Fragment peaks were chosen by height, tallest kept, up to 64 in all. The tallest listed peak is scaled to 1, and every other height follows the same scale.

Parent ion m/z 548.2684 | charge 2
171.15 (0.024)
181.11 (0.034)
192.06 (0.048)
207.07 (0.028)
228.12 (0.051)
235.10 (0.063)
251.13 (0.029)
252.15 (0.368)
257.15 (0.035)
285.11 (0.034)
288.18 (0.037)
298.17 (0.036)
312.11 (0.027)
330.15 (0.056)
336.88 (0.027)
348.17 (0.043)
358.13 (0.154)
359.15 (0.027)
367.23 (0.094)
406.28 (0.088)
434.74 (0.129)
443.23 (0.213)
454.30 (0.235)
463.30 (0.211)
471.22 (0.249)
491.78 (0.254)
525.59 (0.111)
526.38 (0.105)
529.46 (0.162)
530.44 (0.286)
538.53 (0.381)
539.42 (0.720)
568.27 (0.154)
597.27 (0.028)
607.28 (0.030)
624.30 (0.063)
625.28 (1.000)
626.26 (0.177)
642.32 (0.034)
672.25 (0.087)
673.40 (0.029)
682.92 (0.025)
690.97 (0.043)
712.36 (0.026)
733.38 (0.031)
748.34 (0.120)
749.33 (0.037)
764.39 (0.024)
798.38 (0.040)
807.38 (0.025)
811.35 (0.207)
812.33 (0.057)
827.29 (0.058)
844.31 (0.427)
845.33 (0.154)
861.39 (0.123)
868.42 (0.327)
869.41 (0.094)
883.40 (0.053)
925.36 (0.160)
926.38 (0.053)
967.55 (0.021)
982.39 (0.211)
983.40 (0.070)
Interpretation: IGGGWGNSDAR(+6.02)
Probability correct: 99%
PTMs: a heavy SILAC label on R11 | Elemental formula: C39[13C]6H68N16O16 | Theoretical neutral mass: 1094.5200 Da | Intensity explained: 73% | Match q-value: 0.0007 | Source protein: Trinucleotide repeat-containing gene 6A protein (TNRC6A, Q8NDV7) | Residues: 1754-1764 | Taxon: Homo sapiens | Precursor neutral mass: 1094.522 Da | Residues whose order the peaks leave open: none
Fragment assignments: 171.15: b2, 181.11: y1, 228.12: b3, 235.10: y2-NH3, 252.15: y2, 257.15: a4, 285.11: b4, 367.23: y3, 406.28: y7 2+, 434.74: y8 2+, 443.23: a5, 454.30: y4, 463.30: y9 2+, 471.22: b5, 491.78: y10 2+, 539.42: precursor-H2O 2+, 568.27: y5, 607.28: y6-H2O, 624.30: b7-H2O, 625.28: y6, 626.26: y6 iso1, 642.32: b7, 712.36: b8-NH3, 811.35: y7, 812.33: y7 iso1, 827.29: b9-NH3, 844.31: b9, 845.33: b9 iso1, 868.42: y8, 869.41: y8 iso1, 925.36: y9, 926.38: y9 iso1, 982.39: y10, 983.40: y10 iso1

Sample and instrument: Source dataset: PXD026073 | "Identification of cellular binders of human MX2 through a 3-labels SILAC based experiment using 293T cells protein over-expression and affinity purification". Material from Homo sapiens was analysed. The sample: strain: 293T; material: cell lysate; extract: streptavidin affinity purification. Proteins were cut into peptides with trypsin. Mass spectrometer: LTQ Orbitrap Velos. Fragment m/z values are accurate only to about 0.5.